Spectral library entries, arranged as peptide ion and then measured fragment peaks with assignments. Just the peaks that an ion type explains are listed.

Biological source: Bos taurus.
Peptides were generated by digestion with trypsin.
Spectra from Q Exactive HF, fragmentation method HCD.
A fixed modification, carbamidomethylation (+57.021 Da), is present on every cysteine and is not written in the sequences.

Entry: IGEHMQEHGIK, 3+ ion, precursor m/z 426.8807
143.118 33 a2
147.113 100 y1
171.112 24 b2
260.196 16 y2
306.119 34 int(GEH-H2O)
317.220 42 y3
324.129 54 int(GEH)
454.278 43 y4
490.241 60 y8^2
583.273 59 y10^2
711.376 22 y6
842.419 54 y7
Reliability: very high

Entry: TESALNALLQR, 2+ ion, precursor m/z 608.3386
159.076 30 int(SA)
175.119 27 y1
203.103 83 a2
231.096 59 b2
300.118 25 b3-H2O
303.176 16 y2
318.129 22 b3
371.154 19 b4-H2O
416.259 21 y3
529.346 31 y4
600.386 34 y5
714.422 66 y6
827.505 52 y7
898.548 21 y8
985.576 100 y9
Reliability: very high

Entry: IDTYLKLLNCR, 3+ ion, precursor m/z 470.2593
175.119 58 y1
201.123 51 a2
229.118 45 b2
449.191 37 y3
562.274 74 y4
675.355 100 y5
803.452 74 y6
916.527 30 y7
Reliability: very high